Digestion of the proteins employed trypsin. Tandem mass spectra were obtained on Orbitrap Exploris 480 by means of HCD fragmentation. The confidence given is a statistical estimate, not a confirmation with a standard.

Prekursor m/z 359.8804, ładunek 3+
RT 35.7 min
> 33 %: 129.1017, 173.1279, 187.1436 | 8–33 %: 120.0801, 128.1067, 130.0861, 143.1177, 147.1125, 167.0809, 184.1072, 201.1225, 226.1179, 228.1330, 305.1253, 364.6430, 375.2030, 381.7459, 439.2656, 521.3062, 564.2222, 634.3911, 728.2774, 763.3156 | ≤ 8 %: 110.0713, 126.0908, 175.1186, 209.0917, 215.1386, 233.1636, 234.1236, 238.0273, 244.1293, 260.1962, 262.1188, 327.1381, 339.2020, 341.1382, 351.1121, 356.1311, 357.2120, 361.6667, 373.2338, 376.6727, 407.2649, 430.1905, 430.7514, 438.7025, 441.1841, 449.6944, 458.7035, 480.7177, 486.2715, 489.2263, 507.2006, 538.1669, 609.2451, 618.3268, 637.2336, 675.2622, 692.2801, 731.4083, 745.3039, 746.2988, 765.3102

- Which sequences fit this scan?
  SLDKLNFLK
Confidence in the match: 0.99

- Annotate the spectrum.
  120.0801 [imm. F], 129.1017 [y_1-18], 130.0861 [y_1-17], 147.1125 [y_1], 173.1279 [a_2], 201.1225 [b_2], 260.1962 [y_2], 357.2120 [int(LDK)], 373.2338 [y_6-17(2+)], 375.2030 [int(LNF)], 381.7459 [y_6(2+)], 407.2649 [y_3], 521.3062 [y_4], 634.3911 [y_5]

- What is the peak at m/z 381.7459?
  Identity of m/z 381.7459: y_6(2+) - the last 6 residues (KLNFLK), charge 2+.

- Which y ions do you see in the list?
  y1, y2, y3, y4, y5 and y6.

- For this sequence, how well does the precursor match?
  By calculation the m/z is 359.8816, which means an error of -3.4 ppm.

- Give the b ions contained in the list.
  b2.